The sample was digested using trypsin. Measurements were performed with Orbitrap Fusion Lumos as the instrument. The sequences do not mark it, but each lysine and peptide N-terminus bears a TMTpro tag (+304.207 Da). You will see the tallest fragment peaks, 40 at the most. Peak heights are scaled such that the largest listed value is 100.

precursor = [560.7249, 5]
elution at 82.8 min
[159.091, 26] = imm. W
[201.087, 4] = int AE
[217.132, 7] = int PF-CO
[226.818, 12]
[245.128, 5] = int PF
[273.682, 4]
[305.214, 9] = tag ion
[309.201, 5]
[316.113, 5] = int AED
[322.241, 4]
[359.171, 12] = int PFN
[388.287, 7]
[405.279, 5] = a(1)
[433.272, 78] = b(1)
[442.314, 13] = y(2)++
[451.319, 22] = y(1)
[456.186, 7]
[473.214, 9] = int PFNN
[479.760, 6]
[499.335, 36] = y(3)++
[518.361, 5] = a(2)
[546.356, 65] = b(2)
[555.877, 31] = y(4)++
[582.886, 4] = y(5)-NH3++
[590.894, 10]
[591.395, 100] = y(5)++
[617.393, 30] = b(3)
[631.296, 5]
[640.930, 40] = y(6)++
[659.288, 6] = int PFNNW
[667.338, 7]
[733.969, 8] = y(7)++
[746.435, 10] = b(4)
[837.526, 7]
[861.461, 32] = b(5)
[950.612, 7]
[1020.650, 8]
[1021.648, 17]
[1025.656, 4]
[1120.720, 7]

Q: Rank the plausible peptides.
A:
- QLAEDPFNNWVALNKK (99%)

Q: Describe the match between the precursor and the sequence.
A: Referenced to the computed m/z of 560.7253, the error is -0.7 ppm.

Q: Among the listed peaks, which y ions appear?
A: y1, y2, y3, y4, y5, y6 and y7.